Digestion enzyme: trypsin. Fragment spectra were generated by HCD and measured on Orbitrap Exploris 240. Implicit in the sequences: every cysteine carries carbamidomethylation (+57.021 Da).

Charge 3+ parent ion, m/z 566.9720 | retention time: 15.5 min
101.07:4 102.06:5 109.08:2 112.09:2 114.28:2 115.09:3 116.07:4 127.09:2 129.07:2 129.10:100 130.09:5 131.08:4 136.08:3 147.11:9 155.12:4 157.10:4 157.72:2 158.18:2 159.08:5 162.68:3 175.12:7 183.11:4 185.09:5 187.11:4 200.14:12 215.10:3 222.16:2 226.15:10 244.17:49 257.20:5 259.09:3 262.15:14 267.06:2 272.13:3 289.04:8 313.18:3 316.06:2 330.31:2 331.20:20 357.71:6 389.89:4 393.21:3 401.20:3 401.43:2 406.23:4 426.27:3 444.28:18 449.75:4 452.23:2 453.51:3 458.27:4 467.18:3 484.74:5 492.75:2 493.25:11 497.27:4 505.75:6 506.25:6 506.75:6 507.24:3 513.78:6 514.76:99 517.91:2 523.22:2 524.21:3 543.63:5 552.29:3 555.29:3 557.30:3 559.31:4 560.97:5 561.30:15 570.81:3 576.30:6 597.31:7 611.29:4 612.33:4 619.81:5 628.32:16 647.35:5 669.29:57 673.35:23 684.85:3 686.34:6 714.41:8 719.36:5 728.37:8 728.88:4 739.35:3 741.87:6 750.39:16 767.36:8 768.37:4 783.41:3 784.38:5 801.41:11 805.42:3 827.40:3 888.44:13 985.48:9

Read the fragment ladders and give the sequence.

Precursor neutral mass is 1697.894 Da (m/z 566.9720, charge state 3+).

Series: y; read from: C-terminus; start: water plus a proton (19.018):
y1 147.11: +128.09 = K
y2 244.17: +97.06 = P
y3 331.20: +87.03 = S
y4 444.28: +113.08 = L/I
y5 559.31: +115.03 = D
y6 673.35: +114.04 = N
y7 801.41: +128.06 = Q
y8 888.44: +87.03 = S
y9 985.48: +97.04 = P
Beyond the last y ion, up to the whole peptide (MH+): 713.42 = unidentified residues

From the N-terminus, the b series, with one proton (1.007) as its origin:
b2 200.14: +199.13 = a gap that could be A + K
b ion 714.41: +514.27 = unidentified residues

From these steps alone: [gap 199.13][gap 514.27]PSQNDLSPK. I and L are not distinguished.

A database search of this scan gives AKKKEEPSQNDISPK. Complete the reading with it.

The gap of 199.13 is AK, calculated 199.132.
The gap of 514.27 is KKEE, calculated 514.275.
Whole peptide: calculated 1697.895 Da, measured 1697.894.

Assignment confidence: 99%
Peaks accounted for: 101.07 [imm. Q], 102.06 [imm. E], 129.10 [y1-H2O+], 130.09 [y1-NH3+], 147.11 [y1+], 157.10 [y3-H2O++], 183.11 [b2-NH3+], 185.09 [int. PS], 200.14 [b2+], 226.15 [y2-H2O+], 244.17 [y2+], 257.20 [int. KK], 259.09 [int. EE], 313.18 [y3-H2O+], 331.20 [y3+], 357.71 [b6++], 401.20 [y7++], 406.23 [b7++], 426.27 [y4-H2O+], 444.28 [y4+], 449.75 [b8++], 484.74 [y9-NH3++], 493.25 [y9++], 513.78 [b9++], 559.31 [y5+], 560.97 [precursor-H2O+++], 561.30 [precursor-NH3+++], 570.81 [b10++], 619.81 [b11-NH3++], 628.32 [b11++], 673.35 [y6+], 684.85 [b12++], 686.34 [y12++], 714.41 [b6+], 719.36 [b13-H2O++], 728.37 [b13++], 741.87 [y13-NH3++], 750.39 [y13++], 768.37 [b14-NH3++], 783.41 [y7-H2O+], 784.38 [y7-NH3+], 801.41 [y7+], 805.42 [y14-H2O++], 888.44 [y8+], 985.48 [y9+]